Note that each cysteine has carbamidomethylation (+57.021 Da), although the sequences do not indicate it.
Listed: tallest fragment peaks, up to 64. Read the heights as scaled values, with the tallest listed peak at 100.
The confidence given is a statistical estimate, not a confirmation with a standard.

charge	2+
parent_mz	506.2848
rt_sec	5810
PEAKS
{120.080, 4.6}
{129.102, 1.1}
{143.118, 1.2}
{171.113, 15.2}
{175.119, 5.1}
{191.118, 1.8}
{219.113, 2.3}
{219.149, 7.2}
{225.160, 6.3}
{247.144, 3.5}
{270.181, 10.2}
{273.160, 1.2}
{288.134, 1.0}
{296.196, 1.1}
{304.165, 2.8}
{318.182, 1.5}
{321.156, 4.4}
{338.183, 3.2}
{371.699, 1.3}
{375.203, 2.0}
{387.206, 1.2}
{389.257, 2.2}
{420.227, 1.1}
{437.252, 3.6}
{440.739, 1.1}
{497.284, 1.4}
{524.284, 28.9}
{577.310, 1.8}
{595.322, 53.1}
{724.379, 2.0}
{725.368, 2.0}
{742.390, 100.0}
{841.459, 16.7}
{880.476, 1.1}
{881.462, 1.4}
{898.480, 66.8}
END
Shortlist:
1. IGVFASVYR	0.99
Calculated mass: 1010.5549 Da
Matched intensity: 96%
Backbone bonds with an ion: 8 of 8
Residues the ladder does not order: none
Ion assignments:
y1 175.12
y2 338.18
y3 437.25
y4 524.28
y5 595.32
y6 742.39
y6^2+ 371.70
y7 841.46
y8 898.48
b2 171.11
b3 270.18
y2-NH3 321.16
y3-NH3 420.23
y5-H2O 577.31
y6-H2O 724.38
y6-NH3 725.37
y8-H2O 880.48
y8-H2O^2+ 440.74
a2 143.12
precursor-H2O^2+ 497.28
int. FA-CO 191.12
int. FA 219.11
int. VF-CO 219.15
int. VF 247.14
int. GVF 304.17
int. VFA 318.18
int. GVFA 375.20
F immonium 120.08

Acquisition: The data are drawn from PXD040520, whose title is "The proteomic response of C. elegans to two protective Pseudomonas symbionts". Material from Caenorhabditis elegans was analysed. Conditions of this sample: material: whole body; genotype: wild type; treatment: Escherichia coli OP50 (control); time: 12 h post L4 (young adult); medium: peptone-free medium plates. Enzyme: trypsin. The peptide ions were fragmented by HCD; the mass spectrometer was Orbitrap Fusion Lumos.